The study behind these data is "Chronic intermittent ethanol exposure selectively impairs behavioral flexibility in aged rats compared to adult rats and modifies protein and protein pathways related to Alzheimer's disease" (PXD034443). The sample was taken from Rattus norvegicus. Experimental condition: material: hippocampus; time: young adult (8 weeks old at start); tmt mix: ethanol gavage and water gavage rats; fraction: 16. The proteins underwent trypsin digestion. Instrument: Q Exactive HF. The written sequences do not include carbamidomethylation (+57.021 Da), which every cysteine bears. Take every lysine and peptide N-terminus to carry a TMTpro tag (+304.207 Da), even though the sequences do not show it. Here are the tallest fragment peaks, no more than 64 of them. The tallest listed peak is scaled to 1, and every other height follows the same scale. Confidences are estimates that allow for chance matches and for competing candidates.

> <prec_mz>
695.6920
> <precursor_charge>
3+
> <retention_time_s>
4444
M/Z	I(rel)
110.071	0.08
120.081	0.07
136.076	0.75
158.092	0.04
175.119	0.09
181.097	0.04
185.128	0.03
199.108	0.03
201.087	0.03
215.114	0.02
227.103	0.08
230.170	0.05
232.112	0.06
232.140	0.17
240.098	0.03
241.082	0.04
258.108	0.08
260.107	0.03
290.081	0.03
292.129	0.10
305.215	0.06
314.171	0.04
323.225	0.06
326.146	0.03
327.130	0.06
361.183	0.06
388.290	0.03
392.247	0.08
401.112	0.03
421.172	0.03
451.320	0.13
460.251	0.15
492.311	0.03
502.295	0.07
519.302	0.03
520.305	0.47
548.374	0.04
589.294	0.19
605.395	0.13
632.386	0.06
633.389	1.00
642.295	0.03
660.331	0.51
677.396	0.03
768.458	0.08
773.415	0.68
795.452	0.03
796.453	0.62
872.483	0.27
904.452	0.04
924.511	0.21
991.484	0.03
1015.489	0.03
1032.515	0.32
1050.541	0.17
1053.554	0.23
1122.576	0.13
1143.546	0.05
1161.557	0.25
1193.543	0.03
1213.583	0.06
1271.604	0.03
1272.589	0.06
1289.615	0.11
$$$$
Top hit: SQLYQECVLAEVEGR 99%
Explained intensity: 85%
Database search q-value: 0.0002
From protein: Regulator of G-protein signaling 12 (Rgs12, O08774)
Position in protein: 825-839
Taxon: Rattus norvegicus
Precursor neutral mass: 2084.054 Da
Residues whose order the peaks leave open: none
Interpreted peaks: 136.076 [imm(Y)], 158.092 [y1-NH3+], 175.119 [y1+], 181.097 [y3++], 185.128 [internal-LA], 201.087 [internal-AE], 215.114 [y2-NH3+], 232.112 [internal-CV-CO], 232.140 [y2+], 240.098 [internal-QE-H2O], 258.108 [internal-QE], 260.107 [internal-CV], 290.081 [internal-EC], 292.129 [internal-YQ], 305.215 [tag ion], 314.171 [internal-LAE], 361.183 [y3+], 392.247 [b1+], 421.172 [internal-YQE], 460.251 [y4+], 492.311 [a2+], 502.295 [b2-H2O+], 520.305 [b2+], 589.294 [y5+], 605.395 [a3+], 633.389 [b3+], 660.331 [y6+], 768.458 [a4+], 773.415 [y7+], 796.453 [b4+], 872.483 [y8+], 924.511 [b5+], 1015.489 [y9-NH3+], 1032.515 [y9+], 1053.554 [b6+], 1143.546 [y10-H2O+], 1161.557 [y10+], 1213.583 [b7+], 1271.604 [y11-H2O+], 1272.589 [y11-NH3+], 1289.615 [y11+]